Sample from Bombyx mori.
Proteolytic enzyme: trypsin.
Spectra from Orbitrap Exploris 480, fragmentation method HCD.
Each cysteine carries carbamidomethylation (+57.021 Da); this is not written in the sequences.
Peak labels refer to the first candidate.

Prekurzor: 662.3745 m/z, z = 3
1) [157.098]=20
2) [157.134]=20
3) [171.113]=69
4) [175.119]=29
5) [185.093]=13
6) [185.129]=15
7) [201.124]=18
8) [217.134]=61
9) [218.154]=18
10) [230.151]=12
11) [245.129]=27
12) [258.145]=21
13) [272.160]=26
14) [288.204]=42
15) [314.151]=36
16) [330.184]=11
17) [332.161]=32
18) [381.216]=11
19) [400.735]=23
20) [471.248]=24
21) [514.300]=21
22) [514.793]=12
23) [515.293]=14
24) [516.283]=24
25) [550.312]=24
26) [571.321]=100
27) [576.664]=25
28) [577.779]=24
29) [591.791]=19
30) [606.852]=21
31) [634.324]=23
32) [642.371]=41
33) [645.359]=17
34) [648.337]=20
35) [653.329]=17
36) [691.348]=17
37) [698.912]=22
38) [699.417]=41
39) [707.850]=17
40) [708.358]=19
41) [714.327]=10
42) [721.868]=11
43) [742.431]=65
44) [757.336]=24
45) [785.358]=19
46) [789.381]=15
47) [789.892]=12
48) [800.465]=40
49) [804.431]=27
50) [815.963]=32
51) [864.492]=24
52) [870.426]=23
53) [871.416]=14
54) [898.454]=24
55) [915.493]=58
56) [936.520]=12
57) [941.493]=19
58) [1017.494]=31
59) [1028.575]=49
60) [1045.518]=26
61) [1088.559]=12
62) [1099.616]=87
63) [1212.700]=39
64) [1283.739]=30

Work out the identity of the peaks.
175.119 y(1), 288.204 y(2), 514.300 y(4), 571.321 y(5), 699.417 y(6), 800.465 y(7), 400.735 y(7)²⁺, 915.493 y(8), 1028.575 y(9), 514.793 y(9)²⁺, 1099.616 y(10), 550.312 y(10)²⁺, 1212.700 y(11), 606.852 y(11)²⁺, 1283.739 y(12), 642.371 y(12)²⁺, 698.912 y(13)²⁺, 742.431 y(14)²⁺, 815.963 y(15)²⁺, 864.492 y(16)²⁺, 576.664 y(16)³⁺, 936.520 y(18)²⁺, 171.113 b(2), 258.145 b(3), 230.151 a(3), 157.098 internal SP-CO, 157.134 internal LA-CO, 185.093 internal SP, 185.129 internal LA, 201.124 internal SL, 217.134 internal PF-CO, 245.129 internal PF, 272.160 internal SLA, 314.151 internal SPF-H2O, 332.161 internal SPF, 516.283 internal PFSLA, 515.293 y(9)²⁺ M+1

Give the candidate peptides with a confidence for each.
{"LGSPFSLAIALDTKGPEIR": "high"}